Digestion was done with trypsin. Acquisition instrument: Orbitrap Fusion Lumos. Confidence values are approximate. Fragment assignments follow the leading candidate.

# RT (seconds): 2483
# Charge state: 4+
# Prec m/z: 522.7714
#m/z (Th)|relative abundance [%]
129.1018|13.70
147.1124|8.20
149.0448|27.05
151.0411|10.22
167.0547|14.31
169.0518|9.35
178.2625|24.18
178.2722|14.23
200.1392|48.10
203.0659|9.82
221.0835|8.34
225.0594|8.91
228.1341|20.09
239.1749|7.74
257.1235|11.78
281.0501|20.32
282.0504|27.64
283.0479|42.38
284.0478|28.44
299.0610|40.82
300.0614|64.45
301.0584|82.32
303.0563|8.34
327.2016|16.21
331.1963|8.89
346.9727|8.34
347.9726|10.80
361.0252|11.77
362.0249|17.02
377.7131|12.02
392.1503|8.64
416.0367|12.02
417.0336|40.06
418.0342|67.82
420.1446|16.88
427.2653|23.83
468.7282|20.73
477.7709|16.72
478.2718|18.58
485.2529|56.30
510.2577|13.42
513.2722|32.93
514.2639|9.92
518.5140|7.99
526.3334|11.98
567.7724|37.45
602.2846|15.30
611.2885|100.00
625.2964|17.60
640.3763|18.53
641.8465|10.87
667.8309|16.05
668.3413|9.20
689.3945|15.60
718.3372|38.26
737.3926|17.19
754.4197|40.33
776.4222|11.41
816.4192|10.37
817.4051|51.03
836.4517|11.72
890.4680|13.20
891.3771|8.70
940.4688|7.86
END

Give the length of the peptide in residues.
It contains 19 residues.

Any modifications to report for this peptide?
Negative.

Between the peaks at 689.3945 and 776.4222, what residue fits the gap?
A gap of 87.0277 fits serine (S), residue mass 87.0320.

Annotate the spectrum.
147.1124 y(1) | 331.1963 y(3) | 689.3945 y(6) | 776.4222 y(7) | 890.4680 y(8) | 510.2577 y(9)^2 | 567.7724 y(10)^2 | 611.2885 y(11)^2 | 667.8309 y(12)^2 | 427.2653 b(4) | 526.3334 b(5) | 640.3763 b(6) | 754.4197 b(7) | 377.7131 b(7)^2 | 477.7709 b(9)^2 | 129.1018 y(1)-H2O | 602.2846 y(11)-H2O^2 | 737.3926 b(7)-NH3 | 518.5140 precursor-NH3^4 | 327.2016 internal IVN | 478.2718 b(9)^2 M+1

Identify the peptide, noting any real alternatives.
{"KNAIVNNLSDENSTTRPSK": "99%"}